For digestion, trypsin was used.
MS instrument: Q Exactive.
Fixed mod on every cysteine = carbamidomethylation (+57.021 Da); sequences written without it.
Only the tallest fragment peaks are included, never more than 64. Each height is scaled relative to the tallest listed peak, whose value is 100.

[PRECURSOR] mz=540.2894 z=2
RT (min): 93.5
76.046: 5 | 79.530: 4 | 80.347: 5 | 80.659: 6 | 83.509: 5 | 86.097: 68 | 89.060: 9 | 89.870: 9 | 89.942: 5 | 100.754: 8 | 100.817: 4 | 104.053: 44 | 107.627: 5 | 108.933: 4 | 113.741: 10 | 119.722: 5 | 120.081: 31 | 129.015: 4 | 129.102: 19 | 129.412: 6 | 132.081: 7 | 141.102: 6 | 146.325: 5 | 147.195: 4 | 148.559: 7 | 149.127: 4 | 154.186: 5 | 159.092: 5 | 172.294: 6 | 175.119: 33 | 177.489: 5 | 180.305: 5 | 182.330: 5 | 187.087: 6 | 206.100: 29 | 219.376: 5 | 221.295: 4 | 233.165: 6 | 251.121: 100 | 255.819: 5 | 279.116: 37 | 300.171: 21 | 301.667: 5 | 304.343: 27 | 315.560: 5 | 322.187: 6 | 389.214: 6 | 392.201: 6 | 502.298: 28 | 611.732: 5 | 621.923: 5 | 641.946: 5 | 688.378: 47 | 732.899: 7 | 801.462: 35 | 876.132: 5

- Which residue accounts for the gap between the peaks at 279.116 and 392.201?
  That is a gap of 113.085, so it matches leucine or isoleucine (L/I) (residue mass 113.084).

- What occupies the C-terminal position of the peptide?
  Arginine, i.e. R.

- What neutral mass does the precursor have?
  Evaluating 2 × (m/z − 1.00728) gives 1078.564 Da.

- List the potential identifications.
  MFLWLVDR (0.99)

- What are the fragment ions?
  251.12 → a2
86.10 → immonium L/I
688.38 → y5
104.05 → immonium M
279.12 → b2
801.46 → y6
175.12 → y1
120.08 → immonium F
502.30 → y4
300.17 → int(LW)
389.21 → y3
392.20 → b3
159.09 → immonium W

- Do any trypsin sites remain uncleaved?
  No missed cleavages.

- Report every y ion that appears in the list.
  y1, y3, y4, y5 and y6.

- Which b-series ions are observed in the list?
  b2 and b3.